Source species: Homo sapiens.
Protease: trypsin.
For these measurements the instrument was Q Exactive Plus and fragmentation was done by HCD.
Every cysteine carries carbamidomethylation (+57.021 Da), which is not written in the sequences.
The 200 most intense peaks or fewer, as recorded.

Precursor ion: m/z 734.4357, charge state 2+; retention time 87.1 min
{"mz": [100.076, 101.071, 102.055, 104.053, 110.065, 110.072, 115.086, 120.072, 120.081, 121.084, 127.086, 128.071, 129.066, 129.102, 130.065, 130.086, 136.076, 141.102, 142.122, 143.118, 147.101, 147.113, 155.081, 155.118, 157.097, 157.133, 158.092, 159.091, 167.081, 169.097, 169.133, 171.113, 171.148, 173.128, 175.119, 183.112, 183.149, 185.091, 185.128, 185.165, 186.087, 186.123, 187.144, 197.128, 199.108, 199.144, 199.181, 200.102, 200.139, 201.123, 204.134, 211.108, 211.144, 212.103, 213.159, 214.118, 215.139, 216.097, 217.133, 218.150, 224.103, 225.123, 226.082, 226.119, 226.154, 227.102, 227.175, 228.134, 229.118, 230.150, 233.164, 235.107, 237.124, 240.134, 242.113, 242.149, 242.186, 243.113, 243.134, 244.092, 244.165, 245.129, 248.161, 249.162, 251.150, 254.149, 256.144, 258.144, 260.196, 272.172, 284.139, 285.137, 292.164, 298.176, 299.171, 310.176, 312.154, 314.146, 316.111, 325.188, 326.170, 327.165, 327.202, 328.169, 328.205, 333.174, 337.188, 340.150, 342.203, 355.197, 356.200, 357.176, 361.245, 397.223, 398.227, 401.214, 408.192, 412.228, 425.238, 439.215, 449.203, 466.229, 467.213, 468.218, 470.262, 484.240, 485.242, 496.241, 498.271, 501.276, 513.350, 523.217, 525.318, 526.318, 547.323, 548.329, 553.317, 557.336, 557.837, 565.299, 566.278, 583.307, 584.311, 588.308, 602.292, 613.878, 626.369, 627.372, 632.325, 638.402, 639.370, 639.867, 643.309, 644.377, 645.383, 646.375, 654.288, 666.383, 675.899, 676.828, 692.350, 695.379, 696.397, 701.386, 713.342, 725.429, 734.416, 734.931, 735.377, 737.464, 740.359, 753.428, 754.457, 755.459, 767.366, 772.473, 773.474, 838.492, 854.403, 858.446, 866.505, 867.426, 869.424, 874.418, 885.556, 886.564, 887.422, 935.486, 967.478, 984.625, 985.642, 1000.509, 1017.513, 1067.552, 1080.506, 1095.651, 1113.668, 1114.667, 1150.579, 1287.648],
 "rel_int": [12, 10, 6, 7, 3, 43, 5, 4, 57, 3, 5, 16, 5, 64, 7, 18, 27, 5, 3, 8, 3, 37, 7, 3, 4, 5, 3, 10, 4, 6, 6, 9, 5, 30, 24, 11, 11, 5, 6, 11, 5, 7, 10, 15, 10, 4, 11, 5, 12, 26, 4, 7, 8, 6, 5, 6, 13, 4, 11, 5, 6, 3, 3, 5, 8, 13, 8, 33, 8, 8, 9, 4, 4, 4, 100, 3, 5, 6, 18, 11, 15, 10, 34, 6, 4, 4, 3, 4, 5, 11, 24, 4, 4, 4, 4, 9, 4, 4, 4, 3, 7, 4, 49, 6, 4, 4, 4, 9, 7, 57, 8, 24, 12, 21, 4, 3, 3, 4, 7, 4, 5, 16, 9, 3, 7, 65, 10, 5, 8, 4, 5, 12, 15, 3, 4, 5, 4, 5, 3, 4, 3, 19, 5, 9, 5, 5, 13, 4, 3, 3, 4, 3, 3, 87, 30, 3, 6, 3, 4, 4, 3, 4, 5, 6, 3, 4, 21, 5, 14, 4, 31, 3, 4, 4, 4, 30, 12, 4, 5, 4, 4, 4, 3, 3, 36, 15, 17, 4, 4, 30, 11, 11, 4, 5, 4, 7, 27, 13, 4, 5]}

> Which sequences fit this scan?
(fo)-VNLEVIKPWITK (prob. 0.90)

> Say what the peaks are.
* 242.113 = b2
* 644.377 = y5
* 484.240 = b4
* 129.102 = y1-H2O
* 355.197 = b3
* 327.202 = a3
* 147.113 = y1
* 885.556 = y7
* 248.161 = y2
* 228.134 = int. NL
* 645.383 = y5 iso1
* 984.625 = y8
* 772.473 = y6
* 1113.668 = y9
* 201.123 = int. EV-CO
* 357.176 = int. NLE
* 284.139 = int. PW
* 397.223 = int. PWI
* 583.307 = b5
* 130.086 = y1-NH3
* 243.134 = int. LE
* 466.229 = b4-H2O
* 128.071 = b1
* 525.318 = int. IKPW
* 886.564 = y7 iso1
* 197.128 = int. IT-H2O
* 215.139 = int. IT
* 1114.667 = y9 iso1
* 626.369 = y5-H2O
* 100.076 = a1
* 361.245 = y3
* 200.139 = int. NL-CO
* 773.474 = y6 iso1
* 185.165 = int. VI-CO
* 485.242 = b4 iso1
* 159.091 = imm W
* 187.144 = int. IT-CO
* 467.213 = b4-NH3
* 230.150 = y2-H2O
* 356.200 = b3 iso1
* 226.154 = int. KP
* 498.271 = int. PWIT
* 229.118 = int. EV
* 1095.651 = y9-H2O
* 342.203 = int. LEV
* 211.108 = int. EV-H2O
* 224.103 = b2-H2O
* 102.055 = imm E
* 249.162 = y2 iso1
* 214.118 = a2
* 584.311 = b5 iso1
* 696.397 = b6
* 213.159 = int. VI
* 613.878 = y10(2+)
* 548.329 = y9-H2O(2+)
* 557.336 = y9(2+)
* 242.186 = int. IK
* 547.323 = y4
* 337.188 = b3-H2O
* 328.205 = a3 iso1
* 627.372 = y5-H2O iso1
* 725.429 = prec-H2O(2+)
* 754.457 = y6-H2O
* 398.227 = int. PWI iso1
* 755.459 = y6-H2O iso1
* 565.299 = b5-H2O
* 526.318 = int. IKPW iso1
* 566.278 = b5-NH3
* 468.218 = b4-NH3 iso1
* 225.123 = int. LE-H2O
* 557.837 = y9(2+) iso1
* 256.144 = int. PW-CO

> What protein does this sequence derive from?
Serine/arginine repetitive matrix protein 1 (SRRM1, Q8IYB3), residues 43 to 54.

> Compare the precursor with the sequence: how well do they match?
The theoretical value, m/z 734.4321, yields a relative error of +4.9 ppm.